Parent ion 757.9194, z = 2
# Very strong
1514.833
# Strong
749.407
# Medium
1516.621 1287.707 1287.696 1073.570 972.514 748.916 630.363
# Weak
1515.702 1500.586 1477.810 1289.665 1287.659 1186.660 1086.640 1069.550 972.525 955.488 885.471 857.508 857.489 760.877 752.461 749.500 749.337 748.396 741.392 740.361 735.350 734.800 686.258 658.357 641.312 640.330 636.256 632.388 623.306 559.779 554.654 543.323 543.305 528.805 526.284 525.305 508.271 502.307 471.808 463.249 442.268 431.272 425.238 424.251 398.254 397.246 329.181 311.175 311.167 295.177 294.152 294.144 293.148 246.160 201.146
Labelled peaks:
246.160  y2+
431.272  y3+
502.307  y4+
630.363  y5+
857.489  y7+
972.525  y8+
1073.570  y9+
1186.660  y10+
1287.707  y11+
329.181  b3+
442.268  b4+
543.305  b5+
885.471  b8+
741.392  y6-NH3+
955.488  y8-NH3+
311.175  b3-H2O+
424.251  b4-H2O+
425.238  b4-NH3+
525.305  b5-H2O+
526.284  b5-NH3+
640.330  b6-H2O+
641.312  b6-NH3+
748.916  parent-H2O++
749.407  parent-NH3++
1514.833  parent+
Candidate: QVTLTDVQQAK(cam)AR
Match probability: 90%
Mods: carbamidomethylation on K11; Theoretical neutral mass: 1513.8213 Da; Precursor mass error: +2.0 ppm; Matched intensity: 68%; Cleavages seen: 9 of 12; Measured neutral mass: 1513.824 Da; Residues whose order the peaks leave open: Q1-V2, V7-Q8, A12-R13

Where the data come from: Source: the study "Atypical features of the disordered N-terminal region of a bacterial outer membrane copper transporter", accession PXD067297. Species sampled: Caulobacter vibrioides NA1000. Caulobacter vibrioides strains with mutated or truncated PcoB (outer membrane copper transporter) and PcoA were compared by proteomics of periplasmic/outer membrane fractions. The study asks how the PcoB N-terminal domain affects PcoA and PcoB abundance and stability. Sample details: strain: NA1000; medium: PYE. Protein cleavage by trypsin. Spectrometer: timsTOF Pro.